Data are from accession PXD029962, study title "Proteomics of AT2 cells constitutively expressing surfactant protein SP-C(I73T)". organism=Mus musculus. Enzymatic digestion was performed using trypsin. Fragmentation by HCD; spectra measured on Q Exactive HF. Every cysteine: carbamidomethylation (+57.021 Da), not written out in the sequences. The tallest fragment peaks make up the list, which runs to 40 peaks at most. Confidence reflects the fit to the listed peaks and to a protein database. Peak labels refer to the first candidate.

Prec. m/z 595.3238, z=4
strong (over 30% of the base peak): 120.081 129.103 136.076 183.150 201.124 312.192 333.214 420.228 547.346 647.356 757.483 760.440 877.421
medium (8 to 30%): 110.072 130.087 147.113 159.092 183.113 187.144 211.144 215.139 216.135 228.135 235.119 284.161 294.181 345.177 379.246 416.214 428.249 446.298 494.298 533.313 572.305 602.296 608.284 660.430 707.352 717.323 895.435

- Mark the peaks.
  - 147.11: y1
- 333.21: y3
- 446.30: y4
- 547.35: y5
- 660.43: y6
- 757.48: y7
- 379.25: y7++
- 216.14: b2
- 345.18: b3
- 416.21: b4
- 602.30: b5
- 717.32: b6
- 129.10: y1-H2O
- 130.09: y1-NH3
- 215.14: y4-NH3++
- 183.11: int(IS-H2O)
- 183.15: int(PI-CO)
- 201.12: int(IS)
- 211.14: int(PI)
- 294.18: int(ITP-H2O)
- 312.19: int(ITP)
- 120.08: immonium F
- 159.09: immonium W

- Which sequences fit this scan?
  SKEAWDAGKFASEITPITISVK, high, 99%